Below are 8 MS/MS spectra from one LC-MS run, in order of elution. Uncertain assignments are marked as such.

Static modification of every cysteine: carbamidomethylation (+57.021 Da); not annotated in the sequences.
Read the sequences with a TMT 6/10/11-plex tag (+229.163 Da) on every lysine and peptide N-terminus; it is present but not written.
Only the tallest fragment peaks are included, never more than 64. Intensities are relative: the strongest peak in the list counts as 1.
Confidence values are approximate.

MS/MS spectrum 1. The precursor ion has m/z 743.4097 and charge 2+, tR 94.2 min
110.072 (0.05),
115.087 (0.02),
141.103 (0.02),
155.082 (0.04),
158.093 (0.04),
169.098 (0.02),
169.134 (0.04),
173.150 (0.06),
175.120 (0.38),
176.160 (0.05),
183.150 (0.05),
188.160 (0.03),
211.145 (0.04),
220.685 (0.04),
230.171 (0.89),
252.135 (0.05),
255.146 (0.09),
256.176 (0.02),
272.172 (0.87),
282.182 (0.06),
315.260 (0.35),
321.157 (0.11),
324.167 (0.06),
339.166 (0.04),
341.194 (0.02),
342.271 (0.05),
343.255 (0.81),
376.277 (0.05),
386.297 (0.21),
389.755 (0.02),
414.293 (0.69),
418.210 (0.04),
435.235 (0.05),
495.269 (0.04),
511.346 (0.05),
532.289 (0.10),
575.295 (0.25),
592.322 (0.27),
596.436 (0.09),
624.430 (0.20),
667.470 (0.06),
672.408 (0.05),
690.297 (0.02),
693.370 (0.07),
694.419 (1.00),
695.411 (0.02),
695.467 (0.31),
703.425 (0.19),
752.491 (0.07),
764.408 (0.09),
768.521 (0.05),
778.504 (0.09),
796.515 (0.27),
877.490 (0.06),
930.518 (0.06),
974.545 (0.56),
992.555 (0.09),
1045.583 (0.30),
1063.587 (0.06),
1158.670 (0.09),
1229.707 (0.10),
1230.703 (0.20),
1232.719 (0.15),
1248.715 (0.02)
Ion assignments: 141.10 = internal AP-CO, 155.08 = internal PG, 158.09 = y1-NH3+, 169.10 = internal AP, 175.12 = y1+, 183.15 = internal PL-CO, 211.15 = internal PL, 230.17 = cleaved tag, 252.14 = internal PPG, 255.15 = y2-NH3+, 272.17 = y2+, 282.18 = internal APL, 315.26 = a1+, 341.19 = y3-H3PO4+, 343.26 = b1+, 386.30 = a2+, 414.29 = b2+, 495.27 = y5-H3PO4+, 511.35 = b3+, 592.32 = y6-H3PO4+, 596.44 = a4+, 624.43 = b4+, 667.47 = a5+, 690.30 = y6+, 693.37 = y7-H3PO4+, 694.42 = parent-H3PO4++, 695.47 = b5+, 764.41 = y8-H3PO4+, 768.52 = a6+, 778.50 = b6-H2O+, 796.52 = b6+, 877.49 = y9-H3PO4+, 974.55 = y10-H3PO4+, 1045.58 = y11-H3PO4+
Top hit: LAPLATPPGS(ph)PR
Match probability: 99%
Modified residues: phosphorylation on S10
Mass error: +6.3 ppm
Backbone bonds with an ion: 8 of 11
Measured neutral mass: 1484.805 Da

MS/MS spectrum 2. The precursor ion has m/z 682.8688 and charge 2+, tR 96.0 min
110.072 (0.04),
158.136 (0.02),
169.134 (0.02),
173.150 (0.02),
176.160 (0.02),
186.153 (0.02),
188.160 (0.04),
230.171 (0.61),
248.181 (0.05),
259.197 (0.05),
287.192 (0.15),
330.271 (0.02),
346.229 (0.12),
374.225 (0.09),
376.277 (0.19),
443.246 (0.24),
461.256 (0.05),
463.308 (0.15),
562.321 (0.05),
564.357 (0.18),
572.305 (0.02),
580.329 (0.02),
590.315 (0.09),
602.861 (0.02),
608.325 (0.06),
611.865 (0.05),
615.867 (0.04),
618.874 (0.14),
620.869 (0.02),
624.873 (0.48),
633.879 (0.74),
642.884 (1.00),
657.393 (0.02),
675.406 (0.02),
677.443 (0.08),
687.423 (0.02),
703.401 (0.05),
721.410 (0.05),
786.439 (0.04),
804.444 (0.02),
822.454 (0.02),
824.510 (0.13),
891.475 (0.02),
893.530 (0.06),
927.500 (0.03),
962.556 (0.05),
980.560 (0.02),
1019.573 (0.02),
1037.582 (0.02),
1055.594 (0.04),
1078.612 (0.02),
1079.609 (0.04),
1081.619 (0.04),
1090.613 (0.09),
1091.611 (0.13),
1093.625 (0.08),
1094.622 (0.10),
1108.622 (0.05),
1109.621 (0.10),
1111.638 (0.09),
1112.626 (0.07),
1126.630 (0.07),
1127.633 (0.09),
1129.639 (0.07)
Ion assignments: 230.17 = cleaved tag, 259.20 = a1+, 287.19 = b1+, 346.23 = a2+, 374.23 = b2+, 376.28 = y1+, 443.25 = b3-H3PO4+, 463.31 = y2+, 564.36 = y3+, 590.32 = b4-H3PO4+, 633.88 = parent-H3PO4++, 677.44 = y4+, 703.40 = b5-H3PO4+, 804.44 = b6-H3PO4+, 824.51 = y5+, 891.48 = b7-H3PO4+, 893.53 = y6-H3PO4+, 980.56 = y7-H3PO4+
Top hit: GSS(ph)FLTSK
Match probability: 98%
Modified residues: phosphorylation on S3
Mass error: +5.6 ppm
Backbone bonds with an ion: 7 of 7
Measured neutral mass: 1363.723 Da

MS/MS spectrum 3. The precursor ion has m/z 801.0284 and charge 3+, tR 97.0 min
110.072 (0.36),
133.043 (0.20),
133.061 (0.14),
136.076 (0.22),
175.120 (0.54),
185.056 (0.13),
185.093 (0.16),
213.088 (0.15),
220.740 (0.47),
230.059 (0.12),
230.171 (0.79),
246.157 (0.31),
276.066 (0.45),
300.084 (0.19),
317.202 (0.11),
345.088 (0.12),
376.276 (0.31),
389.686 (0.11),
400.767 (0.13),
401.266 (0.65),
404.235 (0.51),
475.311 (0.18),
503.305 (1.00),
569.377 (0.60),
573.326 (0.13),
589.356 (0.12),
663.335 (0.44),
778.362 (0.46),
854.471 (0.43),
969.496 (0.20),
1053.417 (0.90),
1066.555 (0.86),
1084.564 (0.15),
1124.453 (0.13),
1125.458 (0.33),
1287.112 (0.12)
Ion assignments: 133.04 = imm(C(cam)), 175.12 = y1+, 185.09 = internal PD-CO, 213.09 = internal PD, 230.17 = cleaved tag, 246.16 = y2+, 276.07 = internal CD, 317.20 = b1+, 404.24 = b2+, 475.31 = a3+, 503.31 = b3+, 569.38 = y5+, 663.34 = b4+, 778.36 = b5+, 854.47 = y8-H3PO4+, 969.50 = y9-H3PO4+, 1053.42 = b7+, 1066.56 = y10-H3PO4+, 1124.45 = b8+
Top hit: SSVCDCDALPDSES(ph)PLLAR
Match probability: 90%
Other candidates: SSVCDCDALPDS(ph)ESPLLAR (5%)
Modified residues: phosphorylation on S14
Mass error: +3.8 ppm
Backbone bonds with an ion: 10 of 18
Measured neutral mass: 2400.063 Da

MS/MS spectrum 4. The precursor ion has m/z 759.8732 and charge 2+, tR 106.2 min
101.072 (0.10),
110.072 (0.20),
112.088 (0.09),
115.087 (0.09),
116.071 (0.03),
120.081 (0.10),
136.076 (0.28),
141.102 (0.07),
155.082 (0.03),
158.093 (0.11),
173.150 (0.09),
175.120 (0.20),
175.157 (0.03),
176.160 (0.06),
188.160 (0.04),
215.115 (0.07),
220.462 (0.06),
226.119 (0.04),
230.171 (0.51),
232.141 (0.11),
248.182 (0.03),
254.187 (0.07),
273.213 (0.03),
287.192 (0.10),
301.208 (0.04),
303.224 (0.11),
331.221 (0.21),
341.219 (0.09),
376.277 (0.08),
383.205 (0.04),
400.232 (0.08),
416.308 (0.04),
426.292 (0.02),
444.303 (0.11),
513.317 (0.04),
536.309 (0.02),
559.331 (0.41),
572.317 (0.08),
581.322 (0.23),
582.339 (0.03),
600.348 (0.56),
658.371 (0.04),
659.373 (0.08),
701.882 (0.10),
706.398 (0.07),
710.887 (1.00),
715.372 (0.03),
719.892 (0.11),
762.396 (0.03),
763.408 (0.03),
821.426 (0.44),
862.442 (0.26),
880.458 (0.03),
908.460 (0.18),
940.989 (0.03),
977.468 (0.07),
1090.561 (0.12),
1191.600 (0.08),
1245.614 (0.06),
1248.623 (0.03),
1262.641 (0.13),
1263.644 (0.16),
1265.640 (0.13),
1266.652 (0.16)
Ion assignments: 112.09 = imm(R-NH3), 120.08 = imm(F), 158.09 = y1-NH3+, 175.12 = y1+, 215.12 = y2-NH3+, 230.17 = cleaved tag, 232.14 = y2+, 303.22 = a1+, 331.22 = b1+, 400.23 = y4-H3PO4+, 416.31 = a2+, 426.29 = b2-H2O+, 444.30 = b2+, 513.32 = y5-H3PO4+, 559.33 = b3+, 600.35 = y6-H3PO4+, 706.40 = b4+, 710.89 = parent-H3PO4++, 715.37 = y7-H3PO4+, 821.43 = b5+, 862.44 = y8-H3PO4+, 908.46 = b6+, 977.47 = y9-H3PO4+, 1090.56 = b8-H3PO4+
Top hit: TIDFDSLS(ph)VGR
Match probability: 99%
Modified residues: phosphorylation on S8
Mass error: -0.7 ppm
Backbone bonds with an ion: 8 of 10
Measured neutral mass: 1517.732 Da

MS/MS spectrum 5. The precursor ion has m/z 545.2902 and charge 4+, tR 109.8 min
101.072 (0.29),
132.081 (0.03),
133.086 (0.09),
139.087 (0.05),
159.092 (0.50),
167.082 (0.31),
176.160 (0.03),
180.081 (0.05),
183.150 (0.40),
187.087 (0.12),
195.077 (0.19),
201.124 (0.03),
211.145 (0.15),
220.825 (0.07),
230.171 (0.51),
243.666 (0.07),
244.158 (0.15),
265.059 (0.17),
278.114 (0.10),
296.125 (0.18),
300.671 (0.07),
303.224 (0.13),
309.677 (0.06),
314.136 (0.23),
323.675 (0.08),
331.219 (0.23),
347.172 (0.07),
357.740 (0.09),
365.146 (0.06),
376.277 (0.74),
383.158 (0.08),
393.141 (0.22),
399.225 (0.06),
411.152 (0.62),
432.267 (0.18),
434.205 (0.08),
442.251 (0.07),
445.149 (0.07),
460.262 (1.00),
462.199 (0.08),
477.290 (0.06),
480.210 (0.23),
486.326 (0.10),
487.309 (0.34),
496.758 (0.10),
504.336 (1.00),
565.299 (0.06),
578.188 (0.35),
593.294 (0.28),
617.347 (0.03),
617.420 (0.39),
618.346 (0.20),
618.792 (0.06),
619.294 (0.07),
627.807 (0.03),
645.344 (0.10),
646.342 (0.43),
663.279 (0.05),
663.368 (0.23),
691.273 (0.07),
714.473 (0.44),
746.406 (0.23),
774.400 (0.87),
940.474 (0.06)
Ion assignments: 101.07 = imm(Q), 159.09 = imm(W), 183.15 = internal IP-CO, 211.15 = internal IP, 230.17 = cleaved tag, 244.16 = y2-NH3++, 265.06 = internal PS(ph), 296.13 = internal PTD-H2O, 303.22 = a1+, 314.14 = internal PTD, 331.22 = b1+, 357.74 = y4++, 376.28 = y1+, 432.27 = a2+, 442.25 = b2-H2O+, 460.26 = b2+, 486.33 = y2-H2O+, 487.31 = y2-NH3+, 504.34 = y2+, 578.19 = internal PS(ph)PTD, 617.42 = y3+, 618.35 = a3+, 645.34 = y9-H2O++, 646.34 = b3+, 691.27 = internal PS(ph)PTDI, 714.47 = y4+, 746.41 = a4+, 774.40 = b4+, 940.47 = b6-H3PO4+
Top hit: TEWQPS(ph)PTDIPLQK
Match probability: 90%
Other candidates: TEWQPSPT(ph)DIPLQK (5%)
Modified residues: phosphorylation on S6
Mass error: +6.5 ppm
Backbone bonds with an ion: 8 of 13
Measured neutral mass: 2177.132 Da

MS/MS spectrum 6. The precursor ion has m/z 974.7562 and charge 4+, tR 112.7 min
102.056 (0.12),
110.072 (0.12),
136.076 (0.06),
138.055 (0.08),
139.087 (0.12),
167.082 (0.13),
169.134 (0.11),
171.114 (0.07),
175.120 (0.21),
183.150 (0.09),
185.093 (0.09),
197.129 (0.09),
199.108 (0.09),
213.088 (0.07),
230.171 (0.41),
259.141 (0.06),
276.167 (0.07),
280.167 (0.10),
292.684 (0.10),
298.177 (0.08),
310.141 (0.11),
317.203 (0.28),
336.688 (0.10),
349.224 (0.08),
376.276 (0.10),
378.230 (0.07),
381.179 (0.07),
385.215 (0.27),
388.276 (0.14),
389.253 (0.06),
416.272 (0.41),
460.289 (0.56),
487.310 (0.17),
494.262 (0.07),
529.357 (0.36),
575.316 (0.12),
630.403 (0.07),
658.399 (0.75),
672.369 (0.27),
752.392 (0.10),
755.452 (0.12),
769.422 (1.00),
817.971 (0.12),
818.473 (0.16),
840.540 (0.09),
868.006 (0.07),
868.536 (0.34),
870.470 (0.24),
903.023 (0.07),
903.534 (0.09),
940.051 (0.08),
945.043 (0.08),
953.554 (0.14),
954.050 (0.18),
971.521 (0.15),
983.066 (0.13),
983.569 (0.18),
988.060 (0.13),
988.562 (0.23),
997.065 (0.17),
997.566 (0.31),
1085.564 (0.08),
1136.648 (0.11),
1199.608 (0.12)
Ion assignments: 102.06 = imm(E), 167.08 = internal SP-H2O, 169.13 = internal PV-CO, 171.11 = internal VA, 175.12 = y1+, 185.09 = internal SP, 197.13 = internal PV, 199.11 = internal TP, 213.09 = internal PD, 230.17 = cleaved tag, 259.14 = y2-NH3+, 276.17 = y2+, 280.17 = internal PVT-H2O, 298.18 = internal PVT, 310.14 = internal PPD, 317.20 = b1+, 336.69 = y6++, 381.18 = internal PPDA, 385.22 = y7++, 388.28 = a2+, 389.25 = y3+, 416.27 = b2+, 460.29 = y4+, 494.26 = internal PPDAL, 529.36 = b3+, 575.32 = y5+, 630.40 = a4+, 658.40 = b4+, 672.37 = y6+, 752.39 = y7-NH3+, 755.45 = b5+, 769.42 = y7+, 817.97 = b13++, 818.47 = b13++ iso1, 840.54 = a6+, 868.54 = b6+, 870.47 = y8+, 903.02 = b15++, 945.04 = b16-NH3++, 953.55 = b16++, 954.05 = b16++ iso1, 971.52 = y9+, 988.06 = b17-H2O++, 988.56 = b17-H2O++ iso1, 997.07 = b17++, 997.57 = b17++ iso1, 1085.56 = y10+, 1136.65 = b20-H3PO4++, 1199.61 = y11+
Top hit: SVIEPLPVTPTRDVATSPIS(ph)PTENNTTPPDALTR
Match probability: 55%
Other candidates: SVIEPLPVTPTRDVATS(ph)PISPTENNTTPPDALTR (35%)
Measured neutral mass: 3894.996 Da

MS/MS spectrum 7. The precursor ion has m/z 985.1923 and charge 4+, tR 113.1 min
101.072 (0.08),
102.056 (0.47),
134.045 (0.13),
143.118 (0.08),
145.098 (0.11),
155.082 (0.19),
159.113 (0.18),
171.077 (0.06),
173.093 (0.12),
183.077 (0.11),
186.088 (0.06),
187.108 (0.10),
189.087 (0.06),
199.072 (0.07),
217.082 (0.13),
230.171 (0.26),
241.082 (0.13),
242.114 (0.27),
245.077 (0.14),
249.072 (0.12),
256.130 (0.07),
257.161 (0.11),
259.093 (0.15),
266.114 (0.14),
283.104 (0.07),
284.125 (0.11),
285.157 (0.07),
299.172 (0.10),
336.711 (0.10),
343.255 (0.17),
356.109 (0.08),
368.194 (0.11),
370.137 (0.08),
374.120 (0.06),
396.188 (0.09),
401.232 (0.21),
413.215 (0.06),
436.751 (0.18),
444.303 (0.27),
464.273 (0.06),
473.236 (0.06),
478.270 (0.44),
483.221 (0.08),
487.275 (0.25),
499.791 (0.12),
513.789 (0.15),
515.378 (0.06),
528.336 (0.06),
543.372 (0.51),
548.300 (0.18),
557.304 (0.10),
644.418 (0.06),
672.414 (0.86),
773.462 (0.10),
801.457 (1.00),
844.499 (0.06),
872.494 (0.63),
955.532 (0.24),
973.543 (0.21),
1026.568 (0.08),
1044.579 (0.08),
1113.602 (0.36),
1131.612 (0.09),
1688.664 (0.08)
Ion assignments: 101.07 = imm(Q), 102.06 = imm(E), 230.17 = cleaved tag, 401.23 = y7++, 436.75 = y8++, 478.27 = b2-NH3+, 483.22 = b5++, 487.28 = y9++, 801.46 = y7+, 872.49 = y8+, 955.53 = y9-H2O+, 973.54 = y9+
Top hit: QHRM(ox)S(ph)QEQWQQQQEEEDERETAALLEEAR
Match probability: 60%
Measured neutral mass: 3936.740 Da

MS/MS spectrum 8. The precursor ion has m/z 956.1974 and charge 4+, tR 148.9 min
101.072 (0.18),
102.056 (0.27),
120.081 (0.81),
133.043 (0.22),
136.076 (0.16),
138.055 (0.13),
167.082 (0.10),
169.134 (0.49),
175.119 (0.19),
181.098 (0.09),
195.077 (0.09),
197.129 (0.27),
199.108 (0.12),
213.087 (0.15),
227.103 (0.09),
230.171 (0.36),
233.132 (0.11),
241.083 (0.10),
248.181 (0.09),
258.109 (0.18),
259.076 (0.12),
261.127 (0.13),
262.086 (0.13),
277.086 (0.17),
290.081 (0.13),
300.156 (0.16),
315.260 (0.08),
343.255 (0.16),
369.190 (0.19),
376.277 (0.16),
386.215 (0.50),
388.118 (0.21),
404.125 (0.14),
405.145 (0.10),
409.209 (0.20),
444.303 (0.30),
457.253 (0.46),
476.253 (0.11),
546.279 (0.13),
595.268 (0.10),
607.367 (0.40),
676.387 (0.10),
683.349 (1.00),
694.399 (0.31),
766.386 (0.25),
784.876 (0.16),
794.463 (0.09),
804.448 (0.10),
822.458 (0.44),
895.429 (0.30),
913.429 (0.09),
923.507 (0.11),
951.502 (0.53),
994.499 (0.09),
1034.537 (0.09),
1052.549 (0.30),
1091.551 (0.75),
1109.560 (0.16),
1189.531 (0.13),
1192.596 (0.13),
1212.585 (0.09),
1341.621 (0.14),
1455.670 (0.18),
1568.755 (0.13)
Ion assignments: 101.07 = imm(Q), 102.06 = imm(E), 120.08 = imm(F), 133.04 = imm(C(cam)), 136.08 = imm(Y), 169.13 = internal PV-CO, 175.12 = y1+, 181.10 = internal TP-H2O, 197.13 = internal PV, 199.11 = internal TP, 227.10 = internal PE, 230.17 = cleaved tag, 233.13 = internal M(ox)L-CO, 258.11 = internal QE, 259.08 = internal EM(ox)-H2O, 261.13 = internal M(ox)L, 262.09 = internal TC, 277.09 = internal EM(ox), 290.08 = internal CE, 300.16 = internal LGE, 315.26 = a1+, 343.26 = b1+, 369.19 = y3-NH3+, 386.22 = y3+, 404.13 = internal CEN, 405.15 = internal QEM(ox), 444.30 = b2+, 457.25 = y4+, 546.28 = y10-H3PO4++, 595.27 = y10++, 607.37 = b3+, 676.39 = b4-H2O+, 683.35 = y6+, 694.40 = b4+, 766.39 = y7-H3PO4+, 794.46 = a5+, 804.45 = b5-H2O+, 822.46 = b5+, 895.43 = y8-H3PO4+, 923.51 = a6+, 951.50 = b6+, 994.50 = y9-H3PO4+, 1034.54 = b7-H2O+, 1052.55 = b7+, 1091.55 = y10-H3PO4+, 1189.53 = y10+, 1192.60 = y11-H3PO4+, 1212.59 = b8+, 1341.62 = b9+, 1455.67 = b10+, 1568.76 = b11+
Top hit: LTYSQETCENLQEM(ox)LGELFTPVET(ph)PEAPNR
Match probability: 99%
Modified residues: oxidation on M14 and phosphorylation on T24
Mass error: +4.9 ppm
Backbone bonds with an ion: 16 of 29
Measured neutral mass: 3820.760 Da

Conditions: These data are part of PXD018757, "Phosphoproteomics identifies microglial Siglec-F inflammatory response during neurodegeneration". The sample derives from Mus musculus. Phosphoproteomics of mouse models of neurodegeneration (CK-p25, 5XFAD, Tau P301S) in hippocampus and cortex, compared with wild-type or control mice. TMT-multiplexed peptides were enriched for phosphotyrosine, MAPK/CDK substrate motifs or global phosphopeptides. The sample: method: TMT labelled, phosphopeptide enrichment, LC-MS/MS. enzyme=trypsin. The fragmentation method was HCD.